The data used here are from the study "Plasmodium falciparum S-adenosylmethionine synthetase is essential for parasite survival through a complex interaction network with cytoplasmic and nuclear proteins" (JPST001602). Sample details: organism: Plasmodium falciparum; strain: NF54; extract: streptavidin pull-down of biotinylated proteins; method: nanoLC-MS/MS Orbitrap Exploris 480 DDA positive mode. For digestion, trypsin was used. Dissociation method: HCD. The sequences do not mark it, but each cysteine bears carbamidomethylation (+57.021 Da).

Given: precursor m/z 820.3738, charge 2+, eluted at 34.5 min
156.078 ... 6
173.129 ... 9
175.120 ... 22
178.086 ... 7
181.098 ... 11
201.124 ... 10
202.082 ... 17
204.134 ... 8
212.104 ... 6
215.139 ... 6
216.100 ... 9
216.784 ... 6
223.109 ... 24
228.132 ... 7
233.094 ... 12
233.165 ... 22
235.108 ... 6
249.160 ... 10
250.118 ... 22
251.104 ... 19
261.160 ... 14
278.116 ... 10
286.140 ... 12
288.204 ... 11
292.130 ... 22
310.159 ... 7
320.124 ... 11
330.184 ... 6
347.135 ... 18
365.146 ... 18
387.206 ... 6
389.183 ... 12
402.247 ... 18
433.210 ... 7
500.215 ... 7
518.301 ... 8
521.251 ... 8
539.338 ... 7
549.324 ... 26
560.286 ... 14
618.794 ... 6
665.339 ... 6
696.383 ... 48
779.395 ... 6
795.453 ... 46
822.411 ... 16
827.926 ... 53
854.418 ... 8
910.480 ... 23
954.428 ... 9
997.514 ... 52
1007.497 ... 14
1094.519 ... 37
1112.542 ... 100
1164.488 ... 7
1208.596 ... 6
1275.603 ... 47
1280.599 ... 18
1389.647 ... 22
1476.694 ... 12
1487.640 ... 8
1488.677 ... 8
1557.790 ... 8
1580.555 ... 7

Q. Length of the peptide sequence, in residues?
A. Its length is 13 residues.

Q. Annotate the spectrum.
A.
175.120 y1
202.082 int SN
223.109 a2
228.132 int NI
233.094 b2-H2O
250.118 int NY-CO
251.104 b2
278.116 int NY
288.204 y2
347.135 b3-H2O
365.146 b3
402.247 y3
696.383 y5
795.453 y6
910.480 y7
997.514 y8
1094.519 y9-H2O
1112.542 y9
1275.603 y10
1389.647 y11

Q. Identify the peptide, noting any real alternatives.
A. YSNYDSDVFFNIR, probability 99%